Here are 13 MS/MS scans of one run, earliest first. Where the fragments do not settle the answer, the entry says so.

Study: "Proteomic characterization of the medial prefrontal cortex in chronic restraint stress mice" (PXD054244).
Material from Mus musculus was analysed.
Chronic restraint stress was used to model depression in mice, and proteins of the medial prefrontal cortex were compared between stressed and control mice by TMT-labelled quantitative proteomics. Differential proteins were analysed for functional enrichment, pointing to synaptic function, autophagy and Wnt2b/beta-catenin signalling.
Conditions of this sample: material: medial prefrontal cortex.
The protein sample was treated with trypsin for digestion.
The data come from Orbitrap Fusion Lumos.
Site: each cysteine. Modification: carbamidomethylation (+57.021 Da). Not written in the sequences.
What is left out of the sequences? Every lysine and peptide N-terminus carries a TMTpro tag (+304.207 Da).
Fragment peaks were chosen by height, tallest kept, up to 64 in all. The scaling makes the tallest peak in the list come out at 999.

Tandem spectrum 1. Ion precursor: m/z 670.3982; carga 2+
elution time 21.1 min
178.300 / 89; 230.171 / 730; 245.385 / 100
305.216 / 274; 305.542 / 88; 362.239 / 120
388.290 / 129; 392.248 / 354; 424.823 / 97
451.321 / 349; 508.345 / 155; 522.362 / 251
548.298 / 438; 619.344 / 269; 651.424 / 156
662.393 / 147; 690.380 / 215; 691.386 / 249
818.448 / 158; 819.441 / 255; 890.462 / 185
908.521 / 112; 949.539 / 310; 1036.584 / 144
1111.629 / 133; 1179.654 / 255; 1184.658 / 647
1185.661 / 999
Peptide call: GADAAQAK
Certainty: 90%
Calculated mass: 1338.7753 Da
Error: +4.9 ppm
Species: Mus musculus
Peak labels:
mz,ion
548.298,b3
451.321,y1
305.216,tag ion
619.344,b4
522.362,y2
690.380,b5
818.448,b6
362.239,b1

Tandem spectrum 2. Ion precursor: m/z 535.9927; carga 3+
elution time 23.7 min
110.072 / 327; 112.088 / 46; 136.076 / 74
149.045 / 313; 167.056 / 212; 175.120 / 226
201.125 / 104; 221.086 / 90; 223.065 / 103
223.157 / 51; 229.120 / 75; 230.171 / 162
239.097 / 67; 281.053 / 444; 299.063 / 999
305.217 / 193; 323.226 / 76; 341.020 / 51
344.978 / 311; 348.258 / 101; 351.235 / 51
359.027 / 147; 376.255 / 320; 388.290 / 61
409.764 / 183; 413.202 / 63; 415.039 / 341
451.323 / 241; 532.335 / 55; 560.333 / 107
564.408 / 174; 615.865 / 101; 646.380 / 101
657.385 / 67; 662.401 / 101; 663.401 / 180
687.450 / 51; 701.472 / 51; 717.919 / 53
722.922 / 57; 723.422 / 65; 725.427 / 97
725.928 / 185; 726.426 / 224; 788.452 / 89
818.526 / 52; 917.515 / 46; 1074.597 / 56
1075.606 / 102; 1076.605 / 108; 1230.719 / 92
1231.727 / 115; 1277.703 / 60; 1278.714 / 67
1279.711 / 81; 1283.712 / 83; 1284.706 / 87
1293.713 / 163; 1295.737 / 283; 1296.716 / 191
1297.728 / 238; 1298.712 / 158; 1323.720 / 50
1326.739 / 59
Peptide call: APSIDNPKR
Certainty: 50%
Peak labels:
mz,ion
376.255,b1
175.120,y1
305.217,tag ion
409.764,y4^2+
1231.727,y8 isotope
615.865,y8^2+
348.258,a1
1230.719,y8
788.452,b5
818.526,y4
687.450,y3-NH3
112.088,Imm-R-NH3

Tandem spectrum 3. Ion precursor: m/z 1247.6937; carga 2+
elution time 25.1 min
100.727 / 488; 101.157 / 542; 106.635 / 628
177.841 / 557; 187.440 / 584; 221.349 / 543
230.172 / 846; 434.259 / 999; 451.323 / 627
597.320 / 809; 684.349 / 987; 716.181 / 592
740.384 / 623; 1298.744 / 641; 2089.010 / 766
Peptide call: none found

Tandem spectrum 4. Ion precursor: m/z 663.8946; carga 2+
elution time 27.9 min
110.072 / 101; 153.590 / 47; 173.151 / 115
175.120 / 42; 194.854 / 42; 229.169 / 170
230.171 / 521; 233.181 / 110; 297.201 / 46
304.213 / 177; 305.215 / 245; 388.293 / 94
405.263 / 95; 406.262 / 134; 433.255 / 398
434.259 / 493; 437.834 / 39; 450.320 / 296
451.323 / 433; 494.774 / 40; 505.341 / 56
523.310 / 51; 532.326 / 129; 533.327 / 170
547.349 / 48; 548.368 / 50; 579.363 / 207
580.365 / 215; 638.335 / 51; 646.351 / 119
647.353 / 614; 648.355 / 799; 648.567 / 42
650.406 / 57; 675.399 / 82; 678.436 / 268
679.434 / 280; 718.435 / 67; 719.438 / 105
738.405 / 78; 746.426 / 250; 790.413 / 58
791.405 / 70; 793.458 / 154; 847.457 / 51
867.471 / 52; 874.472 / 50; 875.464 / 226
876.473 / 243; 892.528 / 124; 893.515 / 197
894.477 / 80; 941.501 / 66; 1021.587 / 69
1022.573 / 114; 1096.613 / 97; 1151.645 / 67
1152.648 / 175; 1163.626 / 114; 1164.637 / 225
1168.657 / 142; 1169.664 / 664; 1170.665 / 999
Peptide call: no reliable match

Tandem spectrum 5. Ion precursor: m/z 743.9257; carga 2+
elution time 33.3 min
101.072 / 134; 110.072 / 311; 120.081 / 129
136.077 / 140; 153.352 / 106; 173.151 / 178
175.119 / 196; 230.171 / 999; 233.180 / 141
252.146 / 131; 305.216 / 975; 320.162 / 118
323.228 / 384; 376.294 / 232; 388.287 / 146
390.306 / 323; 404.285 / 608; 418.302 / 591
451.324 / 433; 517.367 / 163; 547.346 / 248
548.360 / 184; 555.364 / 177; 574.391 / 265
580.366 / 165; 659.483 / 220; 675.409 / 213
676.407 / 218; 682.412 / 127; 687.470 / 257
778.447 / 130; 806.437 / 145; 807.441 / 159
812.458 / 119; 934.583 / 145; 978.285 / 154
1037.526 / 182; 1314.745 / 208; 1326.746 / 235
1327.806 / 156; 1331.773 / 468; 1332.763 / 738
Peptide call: LEQMTEK
Certainty: 90%
Calculated mass: 1485.8358 Da
Error: +0.7 ppm
Species: Mus musculus
Peak labels:
mz,ion
305.216,tag ion
418.302,b1
451.324,y1
390.306,a1
547.346,b2
675.409,b3
580.366,y2
101.072,Imm-Q
812.458,y4

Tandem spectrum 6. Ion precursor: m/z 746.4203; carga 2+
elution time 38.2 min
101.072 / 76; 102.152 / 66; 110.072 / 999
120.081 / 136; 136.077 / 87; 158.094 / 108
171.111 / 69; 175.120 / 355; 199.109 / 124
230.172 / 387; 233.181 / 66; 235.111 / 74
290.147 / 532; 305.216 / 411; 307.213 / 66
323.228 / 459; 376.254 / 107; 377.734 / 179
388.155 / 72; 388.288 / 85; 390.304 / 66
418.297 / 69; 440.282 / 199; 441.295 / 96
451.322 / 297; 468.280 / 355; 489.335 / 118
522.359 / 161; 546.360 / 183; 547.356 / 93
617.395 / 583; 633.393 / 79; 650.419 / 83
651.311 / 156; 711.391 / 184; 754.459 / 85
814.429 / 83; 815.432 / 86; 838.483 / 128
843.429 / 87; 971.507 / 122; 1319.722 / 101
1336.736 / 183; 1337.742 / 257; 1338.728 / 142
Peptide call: YWGMQAK
Certainty: 90%
Calculated mass: 1490.8201 Da
Error: +4.0 ppm
Species: Mus musculus
Peak labels:
mz,ion
305.216,tag ion
468.280,b1
451.322,y1
440.282,a1
522.359,y2
838.483,y5
136.077,Imm-Y
650.419,y3
633.393,y3-NH3
101.072,Imm-Q

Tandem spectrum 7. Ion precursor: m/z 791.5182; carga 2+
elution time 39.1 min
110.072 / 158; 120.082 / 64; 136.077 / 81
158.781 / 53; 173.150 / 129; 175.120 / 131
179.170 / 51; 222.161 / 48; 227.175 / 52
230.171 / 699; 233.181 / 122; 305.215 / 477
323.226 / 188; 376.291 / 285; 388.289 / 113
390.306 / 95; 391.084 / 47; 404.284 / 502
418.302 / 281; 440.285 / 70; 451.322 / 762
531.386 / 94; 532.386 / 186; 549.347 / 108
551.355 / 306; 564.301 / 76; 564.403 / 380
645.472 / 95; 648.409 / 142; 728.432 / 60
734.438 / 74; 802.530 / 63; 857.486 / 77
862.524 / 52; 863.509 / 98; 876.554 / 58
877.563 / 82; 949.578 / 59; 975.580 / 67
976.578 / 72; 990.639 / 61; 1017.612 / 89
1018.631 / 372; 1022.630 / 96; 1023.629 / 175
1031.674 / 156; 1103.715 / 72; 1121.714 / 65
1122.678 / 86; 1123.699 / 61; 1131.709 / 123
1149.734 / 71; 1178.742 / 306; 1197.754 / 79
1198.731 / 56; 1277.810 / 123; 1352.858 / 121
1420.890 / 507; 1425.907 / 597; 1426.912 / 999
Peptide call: no peptide assigned

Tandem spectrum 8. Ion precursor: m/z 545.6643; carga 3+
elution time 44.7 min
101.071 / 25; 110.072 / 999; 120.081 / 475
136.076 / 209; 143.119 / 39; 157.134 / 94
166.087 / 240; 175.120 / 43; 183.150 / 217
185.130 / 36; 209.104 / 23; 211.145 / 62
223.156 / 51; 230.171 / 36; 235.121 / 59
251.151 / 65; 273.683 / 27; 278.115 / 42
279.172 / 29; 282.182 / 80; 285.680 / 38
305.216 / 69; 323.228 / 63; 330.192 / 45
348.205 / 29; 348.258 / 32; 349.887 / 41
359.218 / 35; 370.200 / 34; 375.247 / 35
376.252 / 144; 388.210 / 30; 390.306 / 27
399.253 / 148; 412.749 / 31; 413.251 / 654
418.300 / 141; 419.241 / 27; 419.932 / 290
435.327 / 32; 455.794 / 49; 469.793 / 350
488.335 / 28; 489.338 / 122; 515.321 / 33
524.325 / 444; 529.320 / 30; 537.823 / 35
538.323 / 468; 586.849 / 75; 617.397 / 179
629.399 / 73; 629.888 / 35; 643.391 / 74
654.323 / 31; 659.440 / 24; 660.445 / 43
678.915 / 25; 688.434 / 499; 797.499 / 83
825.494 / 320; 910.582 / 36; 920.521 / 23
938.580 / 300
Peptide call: unassigned

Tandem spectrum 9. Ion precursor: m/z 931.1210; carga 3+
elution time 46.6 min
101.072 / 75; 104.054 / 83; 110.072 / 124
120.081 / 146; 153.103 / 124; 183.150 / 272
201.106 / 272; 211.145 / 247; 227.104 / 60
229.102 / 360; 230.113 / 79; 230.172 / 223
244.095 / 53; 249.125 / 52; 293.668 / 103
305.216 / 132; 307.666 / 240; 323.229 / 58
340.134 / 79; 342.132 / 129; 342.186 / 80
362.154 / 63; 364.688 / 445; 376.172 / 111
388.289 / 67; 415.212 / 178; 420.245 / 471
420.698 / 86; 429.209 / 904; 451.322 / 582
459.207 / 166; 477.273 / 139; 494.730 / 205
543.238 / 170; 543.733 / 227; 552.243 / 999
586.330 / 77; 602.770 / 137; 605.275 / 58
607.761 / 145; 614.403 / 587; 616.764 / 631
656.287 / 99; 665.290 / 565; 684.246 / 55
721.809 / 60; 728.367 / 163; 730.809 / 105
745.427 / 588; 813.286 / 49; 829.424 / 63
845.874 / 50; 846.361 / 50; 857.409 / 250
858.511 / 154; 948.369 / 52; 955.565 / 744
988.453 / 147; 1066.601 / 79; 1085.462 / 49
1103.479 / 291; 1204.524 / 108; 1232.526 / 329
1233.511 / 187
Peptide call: none found

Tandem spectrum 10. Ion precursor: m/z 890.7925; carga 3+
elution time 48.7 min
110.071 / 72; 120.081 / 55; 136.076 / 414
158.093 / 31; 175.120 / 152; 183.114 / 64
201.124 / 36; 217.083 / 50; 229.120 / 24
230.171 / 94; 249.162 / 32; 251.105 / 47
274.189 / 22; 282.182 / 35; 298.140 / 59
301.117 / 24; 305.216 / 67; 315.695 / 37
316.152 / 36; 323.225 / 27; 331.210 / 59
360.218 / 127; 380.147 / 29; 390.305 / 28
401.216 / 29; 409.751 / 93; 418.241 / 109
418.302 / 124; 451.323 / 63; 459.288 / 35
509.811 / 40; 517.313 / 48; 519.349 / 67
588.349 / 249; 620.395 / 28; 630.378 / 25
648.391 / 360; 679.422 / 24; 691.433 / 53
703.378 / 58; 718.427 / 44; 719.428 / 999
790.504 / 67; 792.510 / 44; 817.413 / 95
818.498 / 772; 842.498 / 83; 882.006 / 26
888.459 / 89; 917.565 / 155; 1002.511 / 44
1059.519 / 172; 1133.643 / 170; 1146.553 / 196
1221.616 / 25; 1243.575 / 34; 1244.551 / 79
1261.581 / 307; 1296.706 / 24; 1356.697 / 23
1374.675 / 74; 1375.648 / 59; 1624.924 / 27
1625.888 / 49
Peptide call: LTEAVVTDYLNSGNANDAVSGVR with an M+1 precursor
Certainty: 90%
Calculated mass: 2668.3629 Da
Peak labels:
mz,ion
719.428,b4
818.498,b5
136.076,Imm-Y
648.391,b3
588.349,y6
1146.553,y12
1059.519,y11
1133.643,b8
917.565,b6
175.120,y1
418.302,b1
418.241,y4
817.413,y8
888.459,y9
790.504,a5
305.216,tag ion
519.349,b2
183.114,int(VT-H2O)
331.210,y3
298.140,int(VTD-H2O)
703.378,y7
691.433,a4
217.083,int(TD)
517.313,y5
1002.511,y10
201.124,int(VT)
316.152,int(VTD)
1243.575,y13-NH3
158.093,y1-NH3
401.216,y4-NH3
380.147,int(TDY)
620.395,a3
390.305,a1
630.378,b3-H2O
1296.706,b9
301.117,int(AND)
274.189,y2

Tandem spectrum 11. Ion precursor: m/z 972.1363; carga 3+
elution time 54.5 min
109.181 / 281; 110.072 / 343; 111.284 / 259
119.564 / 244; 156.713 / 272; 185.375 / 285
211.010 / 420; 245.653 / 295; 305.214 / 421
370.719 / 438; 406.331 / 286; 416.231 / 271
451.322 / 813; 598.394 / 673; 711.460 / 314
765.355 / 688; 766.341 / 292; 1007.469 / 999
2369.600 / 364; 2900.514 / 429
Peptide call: no confident match

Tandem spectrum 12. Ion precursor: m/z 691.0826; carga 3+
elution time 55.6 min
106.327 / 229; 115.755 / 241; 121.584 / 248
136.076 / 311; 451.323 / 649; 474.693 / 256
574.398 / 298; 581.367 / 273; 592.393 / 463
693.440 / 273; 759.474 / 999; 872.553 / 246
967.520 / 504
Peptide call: unidentified

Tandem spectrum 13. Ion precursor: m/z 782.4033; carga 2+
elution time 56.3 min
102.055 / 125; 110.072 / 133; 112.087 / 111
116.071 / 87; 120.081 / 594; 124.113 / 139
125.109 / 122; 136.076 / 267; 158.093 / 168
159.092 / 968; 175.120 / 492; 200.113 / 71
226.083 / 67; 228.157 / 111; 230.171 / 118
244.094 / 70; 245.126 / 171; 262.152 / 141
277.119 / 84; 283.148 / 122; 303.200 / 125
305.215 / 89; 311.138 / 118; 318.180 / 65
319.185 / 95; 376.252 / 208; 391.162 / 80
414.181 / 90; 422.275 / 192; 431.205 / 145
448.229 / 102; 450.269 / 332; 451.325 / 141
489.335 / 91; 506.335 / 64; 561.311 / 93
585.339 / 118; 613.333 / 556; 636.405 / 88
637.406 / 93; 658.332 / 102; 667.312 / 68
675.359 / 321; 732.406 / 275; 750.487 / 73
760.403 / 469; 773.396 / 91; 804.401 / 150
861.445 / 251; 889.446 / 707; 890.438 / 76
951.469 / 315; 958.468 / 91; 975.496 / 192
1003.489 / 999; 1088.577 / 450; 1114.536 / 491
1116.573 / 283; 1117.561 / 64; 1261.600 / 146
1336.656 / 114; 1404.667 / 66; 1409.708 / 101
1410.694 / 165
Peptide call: none found